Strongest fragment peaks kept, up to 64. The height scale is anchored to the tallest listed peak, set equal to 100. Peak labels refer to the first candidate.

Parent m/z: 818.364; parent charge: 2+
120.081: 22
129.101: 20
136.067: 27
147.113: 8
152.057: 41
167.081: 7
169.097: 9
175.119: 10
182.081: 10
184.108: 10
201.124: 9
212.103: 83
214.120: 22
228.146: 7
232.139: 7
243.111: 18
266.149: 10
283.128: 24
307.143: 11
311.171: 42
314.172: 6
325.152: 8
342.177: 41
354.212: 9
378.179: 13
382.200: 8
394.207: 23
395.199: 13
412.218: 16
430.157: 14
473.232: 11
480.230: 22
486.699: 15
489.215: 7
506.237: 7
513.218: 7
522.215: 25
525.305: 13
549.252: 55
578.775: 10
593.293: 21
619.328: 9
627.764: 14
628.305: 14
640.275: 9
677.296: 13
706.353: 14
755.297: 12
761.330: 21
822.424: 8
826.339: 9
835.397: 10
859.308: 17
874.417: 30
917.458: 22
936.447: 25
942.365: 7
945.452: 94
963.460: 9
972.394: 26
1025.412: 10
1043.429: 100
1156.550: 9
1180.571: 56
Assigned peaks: 182.081 [y1] | 283.128 [y2] | 382.200 [y3] | 593.293 [y5] | 228.146 [b2] | 480.230 [b4] | 859.308 [b7] | 430.157 [b7²⁺] | 972.394 [b8] | 486.699 [b8²⁺] | 1043.429 [b9] | 522.215 [b9²⁺] | 627.764 [b11²⁺] | 677.296 [b12²⁺] | 549.252 [b5-H3PO4] | 761.330 [b7-H3PO4] | 874.417 [b8-H3PO4] | 945.452 [b9-H3PO4] | 1025.412 [b9-H2O] | 473.232 [b9-H3PO4²⁺] | 513.218 [b9-H2O²⁺] | 1156.550 [b11-H3PO4] | 578.775 [b11-H3PO4²⁺] | 628.305 [b12-H3PO4²⁺] | 169.097 [internal AP] | 184.108 [internal PN-CO] | 201.124 [internal VT] | 212.103 [internal PN] | 214.120 [internal NV] | 311.171 [internal PNV] | 412.218 [internal PNVT]
Match: ARHDS(+79.97)PDLAPNVTY, 0.99
Modifications: phosphorylation on S5 | Formula: C67H103N20O26P | Calculated monoisotopic mass: 1634.7090 Da | Bond coverage: 8 of 13 | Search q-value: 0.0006 | Species: Homo sapiens | Observed mass: 1634.713 Da | Cleavage: one end was not made by the enzyme

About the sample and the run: This sample is of Homo sapiens origin. Sample conditions: material: cancer cell line. Proteins were proteolysed with trypsin. Measurements were performed with Q Exactive Plus as the instrument.